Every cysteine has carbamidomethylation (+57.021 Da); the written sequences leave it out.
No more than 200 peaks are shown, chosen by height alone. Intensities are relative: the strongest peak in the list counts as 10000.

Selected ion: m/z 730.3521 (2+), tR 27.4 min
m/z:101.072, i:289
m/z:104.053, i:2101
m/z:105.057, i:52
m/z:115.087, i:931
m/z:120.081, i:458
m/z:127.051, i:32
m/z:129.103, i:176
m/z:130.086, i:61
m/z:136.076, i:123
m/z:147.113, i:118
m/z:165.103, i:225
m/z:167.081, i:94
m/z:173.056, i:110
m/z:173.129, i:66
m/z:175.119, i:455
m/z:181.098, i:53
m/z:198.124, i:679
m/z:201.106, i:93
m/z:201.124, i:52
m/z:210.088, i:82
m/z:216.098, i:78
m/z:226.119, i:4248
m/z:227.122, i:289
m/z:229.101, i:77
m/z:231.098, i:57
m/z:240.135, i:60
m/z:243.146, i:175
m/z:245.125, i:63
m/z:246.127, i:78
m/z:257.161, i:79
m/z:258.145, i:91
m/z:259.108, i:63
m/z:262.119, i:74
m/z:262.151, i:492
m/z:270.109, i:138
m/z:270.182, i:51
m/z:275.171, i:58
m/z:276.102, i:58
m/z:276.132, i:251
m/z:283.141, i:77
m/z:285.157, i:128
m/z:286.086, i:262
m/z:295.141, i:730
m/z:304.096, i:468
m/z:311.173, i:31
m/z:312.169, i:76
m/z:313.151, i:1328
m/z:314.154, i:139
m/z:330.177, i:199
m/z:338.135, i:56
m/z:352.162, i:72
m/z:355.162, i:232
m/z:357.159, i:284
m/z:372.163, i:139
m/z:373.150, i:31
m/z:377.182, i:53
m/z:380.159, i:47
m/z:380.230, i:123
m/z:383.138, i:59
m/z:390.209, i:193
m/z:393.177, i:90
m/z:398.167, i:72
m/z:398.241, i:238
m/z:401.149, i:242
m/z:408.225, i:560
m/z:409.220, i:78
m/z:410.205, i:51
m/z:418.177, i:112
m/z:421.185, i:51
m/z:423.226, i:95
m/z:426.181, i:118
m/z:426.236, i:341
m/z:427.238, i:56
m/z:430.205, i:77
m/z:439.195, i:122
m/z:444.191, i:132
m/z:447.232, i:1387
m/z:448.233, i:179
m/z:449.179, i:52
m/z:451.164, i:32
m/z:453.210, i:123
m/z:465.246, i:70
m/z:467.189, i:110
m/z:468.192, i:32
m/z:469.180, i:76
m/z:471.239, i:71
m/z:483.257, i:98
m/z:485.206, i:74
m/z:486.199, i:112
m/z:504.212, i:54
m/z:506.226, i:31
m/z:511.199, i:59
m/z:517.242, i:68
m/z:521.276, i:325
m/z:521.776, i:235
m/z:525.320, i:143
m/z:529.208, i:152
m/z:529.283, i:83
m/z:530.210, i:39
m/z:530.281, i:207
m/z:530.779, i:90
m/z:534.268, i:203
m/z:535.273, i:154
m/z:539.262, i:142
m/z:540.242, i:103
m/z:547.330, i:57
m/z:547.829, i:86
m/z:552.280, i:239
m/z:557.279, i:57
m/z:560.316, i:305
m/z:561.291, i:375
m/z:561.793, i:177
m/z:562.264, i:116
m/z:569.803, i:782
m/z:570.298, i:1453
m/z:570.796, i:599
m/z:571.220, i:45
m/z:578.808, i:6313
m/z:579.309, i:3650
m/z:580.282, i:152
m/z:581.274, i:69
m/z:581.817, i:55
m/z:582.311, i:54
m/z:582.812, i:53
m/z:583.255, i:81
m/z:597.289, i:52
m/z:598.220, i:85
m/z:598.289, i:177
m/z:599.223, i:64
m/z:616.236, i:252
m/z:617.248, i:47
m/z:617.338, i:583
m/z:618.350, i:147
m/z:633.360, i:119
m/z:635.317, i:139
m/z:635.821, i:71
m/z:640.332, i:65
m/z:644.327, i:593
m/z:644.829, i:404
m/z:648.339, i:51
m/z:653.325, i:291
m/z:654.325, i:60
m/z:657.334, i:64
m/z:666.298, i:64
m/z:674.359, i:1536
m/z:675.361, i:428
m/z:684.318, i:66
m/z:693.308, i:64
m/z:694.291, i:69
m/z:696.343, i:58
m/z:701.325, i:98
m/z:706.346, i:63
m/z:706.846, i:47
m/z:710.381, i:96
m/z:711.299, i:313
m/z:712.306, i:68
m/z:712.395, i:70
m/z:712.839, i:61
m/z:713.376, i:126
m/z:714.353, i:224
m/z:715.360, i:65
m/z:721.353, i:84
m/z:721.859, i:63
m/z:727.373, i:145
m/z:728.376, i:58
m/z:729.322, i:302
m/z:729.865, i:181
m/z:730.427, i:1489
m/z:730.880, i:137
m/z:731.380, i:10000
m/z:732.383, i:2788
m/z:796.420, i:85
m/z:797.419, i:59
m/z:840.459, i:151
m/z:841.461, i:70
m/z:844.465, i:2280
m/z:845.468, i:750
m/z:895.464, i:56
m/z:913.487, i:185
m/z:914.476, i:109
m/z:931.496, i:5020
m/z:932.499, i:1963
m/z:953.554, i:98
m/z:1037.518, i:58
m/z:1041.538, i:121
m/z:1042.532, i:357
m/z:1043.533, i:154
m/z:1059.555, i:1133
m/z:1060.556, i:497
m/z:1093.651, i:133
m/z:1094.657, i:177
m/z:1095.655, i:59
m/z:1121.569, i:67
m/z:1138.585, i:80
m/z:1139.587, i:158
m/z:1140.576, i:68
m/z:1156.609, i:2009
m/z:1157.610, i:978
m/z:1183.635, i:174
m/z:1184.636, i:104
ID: GDMPQSIGGGIGQSR
Estimated probability: 0.99
PTMs: none
Chemical formula: C58H98N20O22S
Theoretical neutral mass: 1458.6885 Da
Precursor error: +0.8 ppm
Explained intensity: 64%
Backbone bonds with an ion: 12 of 14
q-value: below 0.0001
Species: Photorhabdus laumondii
Neutral mass: 1458.690 Da
Labelled peaks: 175.119: y(1), 262.151: y(2), 390.209: y(3), 447.232: y(4), 560.316: y(5), 617.338: y(6), 674.359: y(7), 844.465: y(9), 931.496: y(10), 1059.555: y(11), 530.281: y(11)^2, 1156.609: y(12), 578.808: y(12)^2, 644.327: y(13)^2, 173.056: b(2), 304.096: b(3), 401.149: b(4), 529.208: b(5), 616.236: b(6), 245.125: y(2)-NH3, 430.205: y(4)-NH3, 657.334: y(7)-NH3, 713.376: y(8)-H2O, 714.353: y(8)-NH3, 913.487: y(10)-H2O, 914.476: y(10)-NH3, 1041.538: y(11)-H2O, 1042.532: y(11)-NH3, 521.276: y(11)-H2O^2, 1139.587: y(12)-NH3, 569.803: y(12)-H2O^2, 570.298: y(12)-NH3^2, 635.317: y(13)-H2O^2, 286.086: b(3)-H2O, 383.138: b(4)-H2O, 511.199: b(5)-H2O, 276.102: a(3), 373.150: a(4), 721.353: p-H2O^2, 173.129: internal SI-CO, 198.124: internal PQ-CO, 201.106: internal MP-CO, 201.124: internal SI, 216.098: internal QS, 226.119: internal PQ, 229.101: internal MP, 240.135: internal SIG-H2O, 258.145: internal SIG, 285.157: internal IGGG, 295.141: internal PQS-H2O, 313.151: internal PQS, 357.159: internal MPQ, 426.236: internal PQSI, 444.191: internal MPQS, 483.257: internal PQSIG, 101.072: immonium Q, 104.053: immonium M, 105.057: immonium M iso1, 227.122: internal PQ iso1, 314.154: internal PQS iso1, 427.238: internal PQSI iso1, 448.233: y(4) iso1, 521.776: y(11)-H2O^2 iso1, 530.210: b(5) iso1, 530.779: y(11)^2 iso1, 570.796: y(12)-NH3^2 iso1, 579.309: y(12)^2 iso1, 617.248: b(6) iso1, 618.350: y(6) iso1, 635.821: y(13)-H2O^2 iso1, 644.829: y(13)^2 iso1, 675.361: y(7) iso1, 715.360: y(8)-NH3 iso1, 721.859: p-H2O^2 iso1, 845.468: y(9) iso1, 932.499: y(10) iso1, 1043.533: y(11)-NH3 iso1, 1060.556: y(11) iso1, 1140.576: y(12)-NH3 iso1, 1157.610: y(12) iso1

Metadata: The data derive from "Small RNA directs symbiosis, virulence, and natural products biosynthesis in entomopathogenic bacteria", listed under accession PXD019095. The sample material stems from Photorhabdus laumondii. Digested with trypsin. The instrument used was Q Exactive.